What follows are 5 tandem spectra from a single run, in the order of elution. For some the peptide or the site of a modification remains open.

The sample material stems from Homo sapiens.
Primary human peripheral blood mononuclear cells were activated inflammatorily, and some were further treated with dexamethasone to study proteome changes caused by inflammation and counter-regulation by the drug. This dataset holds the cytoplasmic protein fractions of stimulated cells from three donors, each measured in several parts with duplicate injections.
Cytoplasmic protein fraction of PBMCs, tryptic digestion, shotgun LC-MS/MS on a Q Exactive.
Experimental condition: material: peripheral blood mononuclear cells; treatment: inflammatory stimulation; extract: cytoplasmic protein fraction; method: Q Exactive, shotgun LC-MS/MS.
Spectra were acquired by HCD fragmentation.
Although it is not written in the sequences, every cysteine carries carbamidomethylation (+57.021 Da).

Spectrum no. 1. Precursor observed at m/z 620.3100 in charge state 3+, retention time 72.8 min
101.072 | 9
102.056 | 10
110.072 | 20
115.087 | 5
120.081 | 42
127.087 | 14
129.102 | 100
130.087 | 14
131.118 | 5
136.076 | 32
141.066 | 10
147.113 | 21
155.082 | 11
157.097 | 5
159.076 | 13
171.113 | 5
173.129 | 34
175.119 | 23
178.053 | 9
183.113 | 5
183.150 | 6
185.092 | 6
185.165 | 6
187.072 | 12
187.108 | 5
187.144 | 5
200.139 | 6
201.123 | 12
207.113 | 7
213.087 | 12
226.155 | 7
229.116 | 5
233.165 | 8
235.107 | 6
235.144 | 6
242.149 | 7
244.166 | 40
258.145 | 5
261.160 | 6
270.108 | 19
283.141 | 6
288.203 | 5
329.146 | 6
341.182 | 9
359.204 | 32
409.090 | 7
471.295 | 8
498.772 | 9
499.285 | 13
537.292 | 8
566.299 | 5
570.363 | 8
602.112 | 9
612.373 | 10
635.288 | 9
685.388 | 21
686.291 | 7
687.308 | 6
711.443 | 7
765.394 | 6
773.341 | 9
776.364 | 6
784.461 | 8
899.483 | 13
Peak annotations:
102.06,immonium E
120.08,immonium F
129.10,y1-H2O
130.09,y1-NH3
147.11,y1
226.16,y2-H2O
244.17,y2
270.11,int. GPD
329.15,int. DVN
471.30,y4
498.77,y9^2+
570.36,y5
685.39,y6
784.46,y7
899.48,y8
Best hit: [+43.0058]-M[+15.9949]PGFKGEGPDVDVNLPK
Est. probability: 90%
Molecular formula: C81H127N21O27S
Matched intensity: 41%
Protein: Neuroblast differentiation-associated protein AHNAK (AHNAK, Q09666)
Order taken from the database: M1-G8, N14-L15

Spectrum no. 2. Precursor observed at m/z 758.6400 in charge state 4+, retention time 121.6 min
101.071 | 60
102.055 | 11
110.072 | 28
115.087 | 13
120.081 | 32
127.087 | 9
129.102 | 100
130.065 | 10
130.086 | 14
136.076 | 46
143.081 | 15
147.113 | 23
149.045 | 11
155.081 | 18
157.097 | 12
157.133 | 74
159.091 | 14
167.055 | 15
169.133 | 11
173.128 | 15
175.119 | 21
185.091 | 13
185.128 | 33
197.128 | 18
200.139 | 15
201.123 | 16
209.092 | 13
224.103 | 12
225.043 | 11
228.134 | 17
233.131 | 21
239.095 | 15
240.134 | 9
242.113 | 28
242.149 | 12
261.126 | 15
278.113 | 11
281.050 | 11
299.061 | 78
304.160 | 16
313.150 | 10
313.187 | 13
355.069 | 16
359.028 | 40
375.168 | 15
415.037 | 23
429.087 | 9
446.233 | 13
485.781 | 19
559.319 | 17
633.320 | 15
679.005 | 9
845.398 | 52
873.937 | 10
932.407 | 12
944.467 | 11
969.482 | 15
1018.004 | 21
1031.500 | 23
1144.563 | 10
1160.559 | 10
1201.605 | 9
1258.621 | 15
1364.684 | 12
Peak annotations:
101.07,immonium Q
102.06,immonium E
129.10,y1-H2O
130.09,y1-NH3
136.08,immonium Y
147.11,y1
157.13,a2
185.13,b2
200.14,y2-H2O
201.12,y2-NH3
224.10,int. PGS-H2O
242.11,int. PGS
313.19,b3
446.23,y4
559.32,y5
1160.56,y10
Best hit: AIQPGSINYDLLKTENLNDDEKLNNAK selected as M+1
Est. probability: 75%
Not ruled out: AIQPGSINYDLLKTEN[+0.9840]LNDDEKLNNAK [10%]
The 1 Da shift has two readings: isotope or deamidation.
Protein: Plastin-2 (LCP1, P13796)
Position in protein: 558-584

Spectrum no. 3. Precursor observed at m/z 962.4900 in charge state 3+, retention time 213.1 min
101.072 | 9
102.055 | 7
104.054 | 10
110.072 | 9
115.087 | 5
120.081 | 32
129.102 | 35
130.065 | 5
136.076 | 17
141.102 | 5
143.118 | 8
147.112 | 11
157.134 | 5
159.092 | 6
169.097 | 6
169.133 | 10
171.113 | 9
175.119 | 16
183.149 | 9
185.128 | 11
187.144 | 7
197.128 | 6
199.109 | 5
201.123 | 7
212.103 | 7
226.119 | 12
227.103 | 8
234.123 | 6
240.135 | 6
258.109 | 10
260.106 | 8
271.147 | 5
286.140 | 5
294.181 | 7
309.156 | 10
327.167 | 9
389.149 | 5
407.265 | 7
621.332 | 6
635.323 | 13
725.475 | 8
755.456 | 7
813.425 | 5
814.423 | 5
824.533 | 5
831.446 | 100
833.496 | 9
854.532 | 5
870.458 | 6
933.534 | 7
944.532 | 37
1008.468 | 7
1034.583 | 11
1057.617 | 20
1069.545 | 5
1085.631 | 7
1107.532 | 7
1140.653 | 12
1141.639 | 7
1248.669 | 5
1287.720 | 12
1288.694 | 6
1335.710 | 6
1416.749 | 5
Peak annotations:
101.07,immonium Q
102.06,immonium E
104.05,immonium M
110.07,immonium H
120.08,immonium F
175.12,y1
309.16,b3-H2O
327.17,b3
389.15,int. MQE
635.32,y6
814.42,y8-NH3
831.45,y8
944.53,y9
1057.62,y10
Best hit: [+42.0106]-INGGSHAGNKLAMQEFMILPVGAANFR
Est. probability: 90%
Molecular formula: C127H201N37O36S2
Matched intensity: 42%
Protein: Alpha-enolase (ENO1, P06733)
Position in protein: 153-179
Order taken from the database: I1-G3, G4-M17, P20-V21, G22-F26

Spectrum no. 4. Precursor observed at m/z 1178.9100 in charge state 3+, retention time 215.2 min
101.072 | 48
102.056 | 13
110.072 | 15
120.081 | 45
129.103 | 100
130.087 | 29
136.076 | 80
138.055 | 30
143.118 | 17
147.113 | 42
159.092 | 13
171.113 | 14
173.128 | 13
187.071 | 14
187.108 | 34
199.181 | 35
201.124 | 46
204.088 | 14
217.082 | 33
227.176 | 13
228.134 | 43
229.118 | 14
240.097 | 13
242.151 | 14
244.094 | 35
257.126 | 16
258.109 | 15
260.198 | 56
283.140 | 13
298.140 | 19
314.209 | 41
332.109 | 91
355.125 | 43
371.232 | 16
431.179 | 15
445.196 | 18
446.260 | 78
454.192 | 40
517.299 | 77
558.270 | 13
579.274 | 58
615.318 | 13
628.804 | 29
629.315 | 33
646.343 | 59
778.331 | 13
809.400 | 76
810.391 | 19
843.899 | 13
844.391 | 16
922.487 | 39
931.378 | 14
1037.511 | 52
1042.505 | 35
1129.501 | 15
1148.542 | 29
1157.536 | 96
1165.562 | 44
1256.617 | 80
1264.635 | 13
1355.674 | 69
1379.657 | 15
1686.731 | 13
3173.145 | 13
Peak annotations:
101.07,immonium Q
102.06,immonium E
129.10,y1-H2O
130.09,y1-NH3
136.08,immonium Y
147.11,y1
187.07,int. GE
187.11,int. VS
199.18,a2
201.12,int. DL-CO
217.08,int. SE
227.18,b2
228.13,int. VQ
229.12,int. DL
240.10,int. EAG-H2O
242.15,int. LQ
244.09,int. QD
257.13,int. QQ
258.11,int. EAG
260.20,y2
332.11,int. SED
371.23,y3-H2O
431.18,int. VSED
445.20,int. SEDL
446.26,y4
517.30,y5
579.27,b10^2+
628.80,b11^2+
629.32,y6-NH3
646.34,y6
809.40,y7
843.90,b15^2+
922.49,y8
1037.51,y9
1042.51,b9
1148.54,y10-NH3
1157.54,b10
1165.56,y10
1256.62,b11
1264.64,y11
1355.67,b12
1379.66,y12
Best hit: LLQGTREEDDVVSEDLVQQDVQDLYEAGELK selected as M+1
Est. probability: 90%
Molecular formula: C150H241N39O59
Matched intensity: 80%
Protein: Annexin A6 (ANXA6, P08133)
Position in protein: 161-191
Order taken from the database: Q3-D9, S13-D15, L16-Q19, G28-E29

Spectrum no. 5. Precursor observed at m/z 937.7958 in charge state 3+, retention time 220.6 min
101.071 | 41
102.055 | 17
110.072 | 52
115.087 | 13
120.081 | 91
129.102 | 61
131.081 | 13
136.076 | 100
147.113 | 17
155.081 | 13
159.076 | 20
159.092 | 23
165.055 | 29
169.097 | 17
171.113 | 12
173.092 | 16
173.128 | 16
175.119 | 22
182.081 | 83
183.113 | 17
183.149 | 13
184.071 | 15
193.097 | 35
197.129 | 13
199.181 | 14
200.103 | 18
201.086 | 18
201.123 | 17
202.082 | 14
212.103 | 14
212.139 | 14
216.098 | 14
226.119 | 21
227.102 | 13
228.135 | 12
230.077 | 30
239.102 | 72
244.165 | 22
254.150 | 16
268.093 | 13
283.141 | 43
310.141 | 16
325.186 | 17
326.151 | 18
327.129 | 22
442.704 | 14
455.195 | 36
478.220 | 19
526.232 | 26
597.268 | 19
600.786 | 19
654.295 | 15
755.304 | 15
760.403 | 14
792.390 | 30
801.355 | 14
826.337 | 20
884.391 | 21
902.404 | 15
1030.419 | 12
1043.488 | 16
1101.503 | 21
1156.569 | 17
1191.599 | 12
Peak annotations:
101.07,immonium Q
102.06,immonium E
110.07,immonium H
120.08,immonium F
136.08,immonium Y
182.08,y1
200.10,int. AAG
202.08,a2
216.10,int. SAG
230.08,b2
239.10,y2
283.14,int. PGQ
310.14,y3
326.15,int. PPM
327.13,b3
455.20,int. PPME
526.23,int. PPMEA
597.27,int. PPMEAA
755.30,b7
792.39,y8
826.34,b8
1030.42,b10
1043.49,y10
1156.57,y11
Best hit: NDPPMEAAGFTAQVIILNHPGQISAGY
Est. probability: 90%
Molecular formula: C125H191N33O39S
Matched intensity: 53%
Order taken from the database: N1-D2, P4-A7, G9-F10, T11-I16, N18-H19, P20-S24